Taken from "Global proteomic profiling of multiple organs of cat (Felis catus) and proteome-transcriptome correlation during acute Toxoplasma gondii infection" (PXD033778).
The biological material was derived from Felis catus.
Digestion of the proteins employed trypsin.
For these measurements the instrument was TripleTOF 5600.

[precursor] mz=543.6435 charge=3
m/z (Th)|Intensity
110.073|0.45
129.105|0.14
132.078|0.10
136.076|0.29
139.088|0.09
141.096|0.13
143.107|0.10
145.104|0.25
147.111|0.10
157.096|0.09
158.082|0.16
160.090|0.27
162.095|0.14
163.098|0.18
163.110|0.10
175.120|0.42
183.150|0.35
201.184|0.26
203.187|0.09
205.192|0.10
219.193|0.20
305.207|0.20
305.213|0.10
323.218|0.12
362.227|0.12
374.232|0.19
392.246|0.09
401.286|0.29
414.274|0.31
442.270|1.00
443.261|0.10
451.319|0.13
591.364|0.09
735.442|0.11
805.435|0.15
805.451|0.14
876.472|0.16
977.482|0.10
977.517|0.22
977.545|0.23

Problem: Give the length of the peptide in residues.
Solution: Its length is 12 residues.

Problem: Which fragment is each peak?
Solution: 175.120 (y1 +R); 401.286 (y3 +IL); 805.435 (y7); 876.472 (y8 +A); 977.517 (y9 +T); 442.270 (b1 +(itraq8)-H); 735.442 (b4-H2O); 414.274 (a1); 110.073 (immonium H); 305.213 (intact tag)

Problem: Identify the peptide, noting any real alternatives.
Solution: (itraq8)-HPLTASTTDILR [very high]

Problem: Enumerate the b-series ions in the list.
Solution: b1.